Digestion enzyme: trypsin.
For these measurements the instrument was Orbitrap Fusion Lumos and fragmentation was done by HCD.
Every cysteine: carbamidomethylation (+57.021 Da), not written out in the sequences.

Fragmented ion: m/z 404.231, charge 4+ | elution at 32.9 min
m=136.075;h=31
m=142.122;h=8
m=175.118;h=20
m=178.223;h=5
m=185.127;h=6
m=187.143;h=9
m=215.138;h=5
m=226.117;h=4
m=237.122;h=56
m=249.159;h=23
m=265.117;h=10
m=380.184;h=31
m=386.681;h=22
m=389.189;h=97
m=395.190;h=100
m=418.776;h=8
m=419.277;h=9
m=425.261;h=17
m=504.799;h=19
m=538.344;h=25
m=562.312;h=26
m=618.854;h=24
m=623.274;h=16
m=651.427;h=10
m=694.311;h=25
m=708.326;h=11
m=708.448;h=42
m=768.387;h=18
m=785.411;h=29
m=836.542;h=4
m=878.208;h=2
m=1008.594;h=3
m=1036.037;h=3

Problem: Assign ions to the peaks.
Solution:
mz,ion
175.118,y1 +R
425.261,y3 +LH
538.344,y4 +L
651.427,y5 +I
708.448,y6 +G
836.542,y7 +K
418.776,y7++
1008.594,y9 +GD
504.799,y9++
562.312,y10++ +D
618.854,y11++ +I
215.138,b2 +IT
187.143,a2
136.075,imm. Y

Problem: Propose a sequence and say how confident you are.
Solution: {"ITYIDGDKGILLHR": "confident"}

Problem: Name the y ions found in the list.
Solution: y1, y3, y4, y5, y6, y7, y9, y10 and y11.

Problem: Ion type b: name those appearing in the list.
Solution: b2.